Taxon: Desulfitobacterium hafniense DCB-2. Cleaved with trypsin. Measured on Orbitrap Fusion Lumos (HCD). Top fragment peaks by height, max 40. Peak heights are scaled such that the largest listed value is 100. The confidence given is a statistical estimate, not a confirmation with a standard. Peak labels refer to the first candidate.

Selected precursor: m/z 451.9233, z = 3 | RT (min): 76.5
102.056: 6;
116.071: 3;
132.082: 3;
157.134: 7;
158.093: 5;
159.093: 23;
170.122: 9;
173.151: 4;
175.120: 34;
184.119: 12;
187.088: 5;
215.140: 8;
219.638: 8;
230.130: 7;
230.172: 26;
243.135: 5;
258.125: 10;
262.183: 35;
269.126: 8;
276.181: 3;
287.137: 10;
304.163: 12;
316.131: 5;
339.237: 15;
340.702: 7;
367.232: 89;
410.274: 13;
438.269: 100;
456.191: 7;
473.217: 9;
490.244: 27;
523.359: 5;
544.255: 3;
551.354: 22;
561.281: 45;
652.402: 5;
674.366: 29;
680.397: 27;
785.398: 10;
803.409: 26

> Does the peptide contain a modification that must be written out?
Yes, modified as follows: a TMT 6/10/11-plex tag on the N-terminus.

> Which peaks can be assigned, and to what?
m/z 102.06: immonium E
m/z 158.09: y1-NH3
m/z 159.09: immonium W
m/z 175.12: y1
m/z 184.12: b1(2+)
m/z 215.14: int(IE-CO)
m/z 219.64: b2(2+)
m/z 230.13: int(AW-CO)
m/z 230.17: whole tag
m/z 243.14: int(IE)
m/z 258.13: int(AW)
m/z 276.18: b3(2+)
m/z 287.14: y2-NH3
m/z 304.16: y2
m/z 316.13: int(WE)
m/z 339.24: a1
m/z 340.70: b4(2+)
m/z 367.23: b1
m/z 410.27: a2
m/z 438.27: b2
m/z 473.22: y3-NH3
m/z 490.24: y3
m/z 523.36: a3
m/z 544.26: y4-NH3
m/z 551.35: b3
m/z 561.28: y4
m/z 652.40: a4
m/z 674.37: y5
m/z 680.40: b4
m/z 785.40: y6-H2O
m/z 803.41: y6

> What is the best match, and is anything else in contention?
[TMT6plex]-HAIELAWER (99%)

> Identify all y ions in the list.
y1, y2, y3, y4, y5 and y6.

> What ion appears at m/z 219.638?
Assignment for m/z 219.638: b2(2+), i.e. the first 2 residues (HA), charge 2+.

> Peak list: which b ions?
b1, b2, b3 and b4.